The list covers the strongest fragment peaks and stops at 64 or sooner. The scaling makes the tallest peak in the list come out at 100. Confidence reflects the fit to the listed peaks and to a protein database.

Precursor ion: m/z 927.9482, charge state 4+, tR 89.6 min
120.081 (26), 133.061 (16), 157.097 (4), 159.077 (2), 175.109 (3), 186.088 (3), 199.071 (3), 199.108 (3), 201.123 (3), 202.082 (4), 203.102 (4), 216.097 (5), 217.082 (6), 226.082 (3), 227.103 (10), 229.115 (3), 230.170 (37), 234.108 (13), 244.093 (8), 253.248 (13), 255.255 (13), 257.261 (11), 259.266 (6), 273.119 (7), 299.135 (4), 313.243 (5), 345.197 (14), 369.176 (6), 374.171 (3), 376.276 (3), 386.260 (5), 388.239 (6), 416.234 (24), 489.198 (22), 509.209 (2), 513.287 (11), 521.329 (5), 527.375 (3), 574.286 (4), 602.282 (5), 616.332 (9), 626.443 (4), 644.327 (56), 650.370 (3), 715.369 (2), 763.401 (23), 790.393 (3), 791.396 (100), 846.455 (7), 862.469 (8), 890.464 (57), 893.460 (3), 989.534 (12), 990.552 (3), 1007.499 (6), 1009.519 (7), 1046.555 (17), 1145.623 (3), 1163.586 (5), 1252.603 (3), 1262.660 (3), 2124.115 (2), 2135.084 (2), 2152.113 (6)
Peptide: [+229.1629]-DAPMFVVGVNENEYK[+229.1629]PEFDIISNASC[+45.9877]TTN, fairly high
Neutral mass: 3707.764 Da
Peak identities:
120.081 → F immonium
133.061 → y1
157.097 → VG internal
159.077 → AS internal
175.109 → TT-CO internal
186.088 → NA internal
199.108 → PE-CO internal
201.123 → IS internal
202.082 → SN internal
203.102 → TT internal
216.097 → y2-H2O
217.082 → y2-NH3
226.082 → NE-H2O internal
227.103 → PE internal
230.170 → tag ion
234.108 → y2
244.093 → NE internal
273.119 → SNA internal
345.197 → b1
374.171 → PEF internal
388.239 → a2
416.234 → b2
489.198 → PEFD internal
513.287 → b3
521.329 → YK[+229.1629] internal
602.282 → PEFDI internal
616.332 → a4
644.327 → b4
650.370 → EYK[+229.1629] internal
715.369 → PEFDII internal
763.401 → a5
791.396 → b5
862.469 → a6
890.464 → b6
989.534 → b7
1046.555 → b8
1145.623 → b9
2124.115 → a15
2135.084 → b15-NH3
2152.113 → b15

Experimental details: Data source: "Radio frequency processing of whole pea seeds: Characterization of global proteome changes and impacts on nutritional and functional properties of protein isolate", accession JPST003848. The sample is from Lathyrus oleraceus subsp. oleraceus. Conditions of this sample: material: seed protein isolate. Peptides were generated by digestion with trypsin. Mass spectrometer used: Q Exactive.